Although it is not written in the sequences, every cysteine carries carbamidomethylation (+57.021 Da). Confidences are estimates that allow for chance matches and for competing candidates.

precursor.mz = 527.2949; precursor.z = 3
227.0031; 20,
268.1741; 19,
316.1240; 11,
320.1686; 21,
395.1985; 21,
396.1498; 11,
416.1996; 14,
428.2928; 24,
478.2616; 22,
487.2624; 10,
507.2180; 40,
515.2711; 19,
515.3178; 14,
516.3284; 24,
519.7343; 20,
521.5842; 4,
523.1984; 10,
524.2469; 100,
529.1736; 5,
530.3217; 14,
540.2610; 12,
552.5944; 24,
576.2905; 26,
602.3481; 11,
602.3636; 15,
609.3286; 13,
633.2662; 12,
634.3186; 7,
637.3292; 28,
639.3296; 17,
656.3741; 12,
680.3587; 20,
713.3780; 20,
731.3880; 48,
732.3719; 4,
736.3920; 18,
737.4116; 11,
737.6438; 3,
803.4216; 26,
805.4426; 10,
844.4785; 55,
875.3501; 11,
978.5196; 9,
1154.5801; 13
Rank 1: KEEHIVLESSPLAK
Posterior probability: 99%
Error: +0.7 ppm
Intensity explained: 45%
Residues whose order the peaks leave open: K1-H4, P11-K14
Fragment matches:
- 428.2928: y4
- 515.3178: y5
- 602.3481: y6
- 731.3880: y7
- 844.4785: y8
- 524.2469: b4
- 637.3292: b5
- 736.3920: b6
- 978.5196: b8
- 713.3780: y7-H2O
- 507.2180: b4-NH3
- 396.1498: internal EEH

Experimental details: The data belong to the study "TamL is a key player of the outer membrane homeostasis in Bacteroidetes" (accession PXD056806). The specimen is from Flavobacterium johnsoniae. Conditions of this sample: medium: CYE medium. Cleavage enzyme: trypsin. For these measurements the instrument was timsTOF Pro.